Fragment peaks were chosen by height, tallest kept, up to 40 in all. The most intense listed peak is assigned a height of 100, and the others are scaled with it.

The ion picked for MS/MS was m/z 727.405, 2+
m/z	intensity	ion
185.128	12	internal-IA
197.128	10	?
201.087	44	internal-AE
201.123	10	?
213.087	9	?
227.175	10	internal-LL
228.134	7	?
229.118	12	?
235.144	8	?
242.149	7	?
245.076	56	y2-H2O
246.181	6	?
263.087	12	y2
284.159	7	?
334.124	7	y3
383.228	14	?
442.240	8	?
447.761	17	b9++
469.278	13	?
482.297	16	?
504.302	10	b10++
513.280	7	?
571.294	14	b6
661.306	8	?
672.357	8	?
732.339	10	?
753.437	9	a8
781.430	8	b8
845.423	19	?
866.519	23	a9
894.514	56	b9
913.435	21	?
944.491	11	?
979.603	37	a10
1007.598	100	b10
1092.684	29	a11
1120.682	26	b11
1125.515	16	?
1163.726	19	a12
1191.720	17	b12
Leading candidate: AAQSGRPLLIIAED
Est. probability: 90%
Intensity explained: 69%
Taxon: Chlorobaculum tepidum
Neutral mass: 1452.795 Da
Stretches of unproven order: A1-R6, P7-L8, E13-D14

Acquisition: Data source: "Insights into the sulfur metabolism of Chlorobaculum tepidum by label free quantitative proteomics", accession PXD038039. This one is from Chlorobaculum tepidum TLS. Experimental condition: material: whole cell lysate; time: 40 hours post incubation. Digestion protease: trypsin. The technique used to fragment the peptides was HCD.